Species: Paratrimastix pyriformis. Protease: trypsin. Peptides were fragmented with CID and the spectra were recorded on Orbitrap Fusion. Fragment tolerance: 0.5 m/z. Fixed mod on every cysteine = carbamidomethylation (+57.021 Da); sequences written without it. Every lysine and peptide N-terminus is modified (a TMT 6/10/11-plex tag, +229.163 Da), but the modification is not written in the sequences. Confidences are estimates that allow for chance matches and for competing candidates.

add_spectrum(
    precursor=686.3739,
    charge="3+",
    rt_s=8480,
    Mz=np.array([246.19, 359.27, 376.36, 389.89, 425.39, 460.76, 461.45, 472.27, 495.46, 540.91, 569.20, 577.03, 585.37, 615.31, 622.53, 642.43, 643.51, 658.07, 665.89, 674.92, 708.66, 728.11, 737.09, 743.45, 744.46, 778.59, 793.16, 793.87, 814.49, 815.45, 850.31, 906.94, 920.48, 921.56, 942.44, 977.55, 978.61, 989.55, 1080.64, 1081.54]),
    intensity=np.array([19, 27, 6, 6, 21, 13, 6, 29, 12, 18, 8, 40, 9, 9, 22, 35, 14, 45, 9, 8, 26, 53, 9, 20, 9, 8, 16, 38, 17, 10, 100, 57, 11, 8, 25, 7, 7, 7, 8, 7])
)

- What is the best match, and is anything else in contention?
  GLTNYAACYATGLLLAR
ID confidence: very strong
Also possible: none close

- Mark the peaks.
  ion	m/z
b14++	850.31
b15++	906.94
b12-H2O++	728.11
b10++	658.07
b13++	793.87
y6	642.43
y4	472.27
y3	359.27
b11++	708.66
b16++	942.44
b9++	622.53
b6++	425.39
y7	743.45
y2	246.19
b8++	540.91
y8	814.49
y6 M+1	643.51
b7++	460.76
b7	920.48
y8 M+1	815.45
y7 M+1	744.46
b4	615.31
y5	585.37
b12++	737.09
b7 M+1	921.56
y10++	569.20
b8	1080.64
y9	977.55
b5++	389.89

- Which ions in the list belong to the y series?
  y2, y3, y4, y5, y6, y7, y8, y9 and y10.

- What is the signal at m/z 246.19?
  It is y2 at m/z 246.19: the last 2 residues (AR), charge 1+.

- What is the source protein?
  60S ribosomal protein L5 (PAPYR_5505, A0ABQ8UHN3), residues 251 to 267.